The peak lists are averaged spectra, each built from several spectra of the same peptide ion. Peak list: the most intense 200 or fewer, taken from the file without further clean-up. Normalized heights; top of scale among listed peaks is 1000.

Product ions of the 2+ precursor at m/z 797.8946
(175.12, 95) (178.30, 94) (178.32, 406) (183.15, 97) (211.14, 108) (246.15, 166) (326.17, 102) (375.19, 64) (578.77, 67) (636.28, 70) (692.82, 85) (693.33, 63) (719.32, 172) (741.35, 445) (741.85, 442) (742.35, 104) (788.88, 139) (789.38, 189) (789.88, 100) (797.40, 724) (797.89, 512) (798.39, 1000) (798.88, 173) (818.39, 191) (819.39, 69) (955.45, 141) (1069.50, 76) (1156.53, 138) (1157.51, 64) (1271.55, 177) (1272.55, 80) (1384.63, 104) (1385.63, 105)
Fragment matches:
175.12 → y1 +R
246.15 → y2 +A
375.19 → y3 +E
719.32 → y6 +NTE
818.39 → y7 +V
955.45 → y8 +H
1069.50 → y9 +N
1156.53 → y10 +S
578.77 → y10²⁺
1271.55 → y11 +D
636.28 → y11²⁺
1384.63 → y12 +L
692.82 → y12²⁺
741.35 → y13²⁺ +P
211.14 → b2 +LP
183.15 → a2
788.88 → precursor-H2O²⁺
789.38 → precursor-NH3²⁺
797.89 → precursor²⁺
326.17 → internal PLD
693.33 → y12²⁺ isotope
741.85 → y13²⁺ isotope
742.35 → y13²⁺ 2nd isotope
789.88 → precursor-NH3²⁺ isotope
819.39 → y7 isotope
1157.51 → y10 isotope
1272.55 → y11 isotope
1385.63 → y12 isotope
Leading candidate: LPLDSNHVNTEEAR
Posterior probability: 99%
Competing matches: none close
Elemental formula: C66H107N21O25; Explained intensity: 63%; Bond coverage: 11 of 13; Protein's organism: Escherichia coli; Order taken from the database: N9-E11

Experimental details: The sample was sourced from Escherichia coli. Precursors were fragmented using HCD.